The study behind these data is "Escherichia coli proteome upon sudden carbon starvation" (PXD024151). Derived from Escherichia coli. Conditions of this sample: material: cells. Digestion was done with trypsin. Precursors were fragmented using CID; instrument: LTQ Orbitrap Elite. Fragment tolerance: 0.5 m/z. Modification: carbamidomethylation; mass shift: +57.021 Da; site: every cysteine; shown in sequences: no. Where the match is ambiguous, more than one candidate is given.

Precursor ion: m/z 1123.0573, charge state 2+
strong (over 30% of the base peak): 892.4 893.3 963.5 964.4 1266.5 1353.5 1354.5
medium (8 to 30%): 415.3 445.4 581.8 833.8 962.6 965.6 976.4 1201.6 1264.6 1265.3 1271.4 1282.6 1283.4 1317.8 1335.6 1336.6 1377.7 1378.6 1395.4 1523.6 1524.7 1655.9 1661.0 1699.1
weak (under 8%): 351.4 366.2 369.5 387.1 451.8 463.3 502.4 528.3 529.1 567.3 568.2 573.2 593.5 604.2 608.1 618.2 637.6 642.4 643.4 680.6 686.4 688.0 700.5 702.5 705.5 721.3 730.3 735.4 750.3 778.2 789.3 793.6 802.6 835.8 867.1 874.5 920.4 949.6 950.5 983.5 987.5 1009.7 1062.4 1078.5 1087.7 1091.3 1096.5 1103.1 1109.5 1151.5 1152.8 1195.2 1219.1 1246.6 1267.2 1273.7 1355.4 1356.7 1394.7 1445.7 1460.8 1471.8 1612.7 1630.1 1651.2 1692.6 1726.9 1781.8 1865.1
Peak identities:
  567.3 y5
  892.4 y8
  963.5 y9
  1062.4 y10
  1266.5 y12
  1394.7 y13
  1523.6 y14
  1282.6 b12
  1353.5 b13
  1377.7 y13-NH3
  573.2 b6-H2O
  1109.5 b10-NH3
  1264.6 b12-H2O
  1265.3 b12-NH3
  1335.6 b13-H2O
  893.3 y8 M+1
  964.4 y9 M+1
  1283.4 b12 M+1
  1378.6 y13-NH3 M+1
  1524.7 y14 M+1
Top hit: TGTLFAMEQM[+15.9949]GVAPDLTTFAK
Confidence in the match: highly likely
Formula: C99H157N23O32S2
Cleavages seen: 7 of 20
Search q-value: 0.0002
Protein: 4-aminobutyrate aminotransferase GabT (gabT, P22256)
Order not fixed by the main ion series: T1-M7, M10-G11, P14-L16, T17-K21